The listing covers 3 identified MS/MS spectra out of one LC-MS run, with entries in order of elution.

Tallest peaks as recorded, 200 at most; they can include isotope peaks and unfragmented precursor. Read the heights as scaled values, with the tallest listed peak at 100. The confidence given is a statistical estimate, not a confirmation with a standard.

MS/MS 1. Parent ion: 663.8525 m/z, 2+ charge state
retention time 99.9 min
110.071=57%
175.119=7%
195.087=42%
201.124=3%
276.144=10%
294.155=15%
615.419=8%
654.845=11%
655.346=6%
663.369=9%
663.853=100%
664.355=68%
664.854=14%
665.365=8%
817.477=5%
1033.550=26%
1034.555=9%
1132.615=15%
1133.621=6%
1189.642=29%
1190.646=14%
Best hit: HGVSESDITIIR
P(correct): 0.99
PTMs: none | Monoisotopic mass: 1325.6939 Da | Cleavages seen: 6 of 11
Peak labels: 110.071 is imm H, 175.119 is y1, 195.087 is b2, 276.144 is b3-H2O, 294.155 is b3, 615.419 is y5, 654.845 is parent-H2O^2+, 655.346 is parent-H2O^2+ 13C, 663.853 is parent^2+, 664.355 is parent^2+ 13C, 664.854 is parent^2+ 13C2, 817.477 is y7, 1033.550 is y9, 1034.555 is y9 13C, 1132.615 is y10, 1133.621 is y10 13C, 1189.642 is y11, 1190.646 is y11 13C

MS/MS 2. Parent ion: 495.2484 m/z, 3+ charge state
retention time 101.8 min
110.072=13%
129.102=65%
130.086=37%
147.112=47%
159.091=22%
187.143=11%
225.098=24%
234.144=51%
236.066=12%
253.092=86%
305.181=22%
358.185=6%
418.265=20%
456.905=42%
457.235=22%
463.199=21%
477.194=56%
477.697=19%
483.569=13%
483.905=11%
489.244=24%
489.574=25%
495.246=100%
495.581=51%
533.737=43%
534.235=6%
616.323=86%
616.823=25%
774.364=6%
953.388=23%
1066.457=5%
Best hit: DHGDRDAWILASK
P(correct): 0.99
PTMs: none | Monoisotopic mass: 1482.7215 Da | Cleavages seen: 7 of 12
Peak labels: 110.072 is imm H, 129.102 is y1-H2O, 130.086 is y1-NH3, 147.112 is y1, 159.091 is imm W, 225.098 is a2, 234.144 is y2, 253.092 is b2, 305.181 is y3, 418.265 is y4, 456.905 is y12^3+, 477.194 is b8^2+, 477.697 is b8^2+ 13C, 489.244 is parent-H2O^3+, 489.574 is parent-NH3^3+, 495.246 is parent^3+, 495.581 is parent^3+ 13C, 533.737 is b9^2+, 534.235 is b9^2+ 13C, 616.323 is y11^2+, 616.823 is y11^2+ 13C, 953.388 is b8, 1066.457 is b9

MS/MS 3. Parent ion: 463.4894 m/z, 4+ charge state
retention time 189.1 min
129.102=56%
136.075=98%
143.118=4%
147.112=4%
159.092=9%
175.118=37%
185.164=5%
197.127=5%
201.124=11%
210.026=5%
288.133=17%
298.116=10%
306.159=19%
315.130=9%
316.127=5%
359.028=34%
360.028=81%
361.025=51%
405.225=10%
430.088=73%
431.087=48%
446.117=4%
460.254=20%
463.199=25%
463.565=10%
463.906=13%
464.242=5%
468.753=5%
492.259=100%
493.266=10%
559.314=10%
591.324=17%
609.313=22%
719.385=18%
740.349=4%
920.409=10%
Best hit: MKSESIDEIVGAVSVMR
P(correct): 0.90
PTMs: none | Monoisotopic mass: 1849.9278 Da | Cleavages seen: 7 of 16
Peak labels: 175.118 is y1, 306.159 is y2, 405.225 is y3, 492.259 is y4, 493.266 is y4 13C, 591.324 is y5, 719.385 is y7, 920.409 is b8

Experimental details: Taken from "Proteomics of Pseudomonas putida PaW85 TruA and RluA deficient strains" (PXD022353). The specimen is from Pseudomonas putida KT2440. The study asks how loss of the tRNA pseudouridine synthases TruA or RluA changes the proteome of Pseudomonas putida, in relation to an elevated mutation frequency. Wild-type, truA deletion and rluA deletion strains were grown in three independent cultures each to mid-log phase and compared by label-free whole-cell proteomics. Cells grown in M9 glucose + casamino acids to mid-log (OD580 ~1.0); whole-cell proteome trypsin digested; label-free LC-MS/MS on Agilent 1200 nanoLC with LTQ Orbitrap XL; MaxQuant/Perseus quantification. Recorded for this sample: strain: PaW85 (KT2440 isogenic); material: whole cells; genotype: rluA deletion; medium: M9 glucose + casamino acids; time: mid-log phase. Proteins were proteolysed with trypsin. The peptides were measured on LTQ Orbitrap XL.